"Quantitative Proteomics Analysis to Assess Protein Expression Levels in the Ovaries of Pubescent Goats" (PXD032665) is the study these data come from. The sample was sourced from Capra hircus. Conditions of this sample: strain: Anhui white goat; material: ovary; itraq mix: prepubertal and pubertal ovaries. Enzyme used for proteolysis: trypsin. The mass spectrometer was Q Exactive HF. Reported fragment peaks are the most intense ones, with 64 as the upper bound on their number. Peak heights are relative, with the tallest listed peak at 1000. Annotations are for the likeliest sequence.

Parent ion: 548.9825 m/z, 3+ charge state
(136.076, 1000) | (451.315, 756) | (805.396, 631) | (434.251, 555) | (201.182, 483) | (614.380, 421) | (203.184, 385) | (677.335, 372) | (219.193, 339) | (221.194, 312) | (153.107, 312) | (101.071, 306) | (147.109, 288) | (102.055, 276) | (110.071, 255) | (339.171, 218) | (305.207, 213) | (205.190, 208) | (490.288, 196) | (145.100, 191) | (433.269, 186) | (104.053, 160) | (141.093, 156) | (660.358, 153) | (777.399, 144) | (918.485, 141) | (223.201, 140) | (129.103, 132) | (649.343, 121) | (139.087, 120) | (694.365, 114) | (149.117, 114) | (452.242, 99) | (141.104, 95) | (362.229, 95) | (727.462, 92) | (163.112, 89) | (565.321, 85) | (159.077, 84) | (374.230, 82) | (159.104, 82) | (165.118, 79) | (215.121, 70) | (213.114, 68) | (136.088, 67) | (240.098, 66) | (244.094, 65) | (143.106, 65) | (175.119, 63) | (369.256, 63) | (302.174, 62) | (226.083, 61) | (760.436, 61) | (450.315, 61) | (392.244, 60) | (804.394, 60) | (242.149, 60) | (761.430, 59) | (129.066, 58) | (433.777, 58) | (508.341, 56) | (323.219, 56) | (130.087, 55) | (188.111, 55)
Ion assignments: imm. Y = 136.076 | y1 = 451.315 | b4 = 805.396 | b1 = 434.251 | y2 = 614.380 | b3 = 677.335 | imm. Q = 101.071 | imm. E = 102.055 | a4 = 777.399 | b5 = 918.485 | a3 = 649.343 | y3 = 727.462
Likeliest peptide: (itraq8)-ENEQLLYK(itraq8)
Confidence: 0.99
Mods: an iTRAQ 8-plex tag on the N-terminus and an iTRAQ 8-plex tag on K8
Formula: C60[13C]14H121N17[15N]2O22
Theoretical neutral mass: 1643.9344 Da
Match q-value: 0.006
Measured neutral mass: 1643.926 Da